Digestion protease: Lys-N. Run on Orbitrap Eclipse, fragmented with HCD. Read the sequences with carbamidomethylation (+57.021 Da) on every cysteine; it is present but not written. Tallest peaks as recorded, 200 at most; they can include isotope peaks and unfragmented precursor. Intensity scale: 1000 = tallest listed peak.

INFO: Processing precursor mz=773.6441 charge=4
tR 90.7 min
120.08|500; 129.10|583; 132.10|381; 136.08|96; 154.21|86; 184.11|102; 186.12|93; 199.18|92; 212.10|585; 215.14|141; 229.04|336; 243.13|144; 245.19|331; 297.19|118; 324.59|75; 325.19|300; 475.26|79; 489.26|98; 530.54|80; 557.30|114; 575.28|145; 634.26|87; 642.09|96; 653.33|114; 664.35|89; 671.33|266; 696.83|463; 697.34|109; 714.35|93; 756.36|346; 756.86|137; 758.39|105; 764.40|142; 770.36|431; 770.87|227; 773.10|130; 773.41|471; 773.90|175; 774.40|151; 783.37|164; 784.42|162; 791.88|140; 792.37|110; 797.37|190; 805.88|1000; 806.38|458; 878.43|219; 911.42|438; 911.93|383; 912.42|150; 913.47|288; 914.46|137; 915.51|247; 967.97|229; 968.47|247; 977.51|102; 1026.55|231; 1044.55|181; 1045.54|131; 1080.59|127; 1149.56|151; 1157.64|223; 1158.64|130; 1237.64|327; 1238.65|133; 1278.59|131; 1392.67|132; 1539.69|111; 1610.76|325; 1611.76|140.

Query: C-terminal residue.
L/I (leucine or isoleucine).

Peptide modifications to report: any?
No.

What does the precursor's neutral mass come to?
First m/z − 1.00728, then × 4: 3090.547 Da.

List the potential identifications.
  KYGKDATNVGDEGGFAPNILENKEGLELL, firm, 99%

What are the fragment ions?
120.08 F immonium, 132.10 y_1, 136.08 Y immonium, 184.11 PN-28 internal, 186.12 GK internal, 212.10 PN internal, 215.14 LE-28 internal, 243.13 LE internal, 245.19 y_2, 325.19 PNI internal, 489.26 b_9(2+), 575.28 b_11(2+), 696.83 b_14(2+), 697.34 b_14(2+) isotope, 764.40 b_7, 770.36 b_15(2+), 797.37 b_16-17(2+), 805.88 b_16(2+), 806.38 b_16(2+) isotope, 878.43 b_8, 911.42 b_18(2+), 911.93 b_18(2+) isotope, 915.51 y_8, 967.97 b_19(2+), 968.47 b_19(2+) isotope, 977.51 b_9, 1026.55 y_9-18, 1044.55 y_9, 1045.54 y_9 isotope, 1149.56 b_11, 1157.64 y_10, 1158.64 y_10 isotope, 1278.59 b_12, 1539.69 b_15, 1610.76 b_16, 1611.76 b_16 isotope

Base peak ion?
The peak at m/z 805.88 is b_16(2+): the first 16 residues (KYGKDATNVGDEGGFA), charge 2+.

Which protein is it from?
Alpha-enolase (ENO1, P06733), residues 199 to 227.

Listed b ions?
b7, b8, b9, b11, b12, b14, b15, b16, b18 and b19.

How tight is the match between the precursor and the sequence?
The m/z should be 773.6450 in theory, so the error is -1.2 ppm.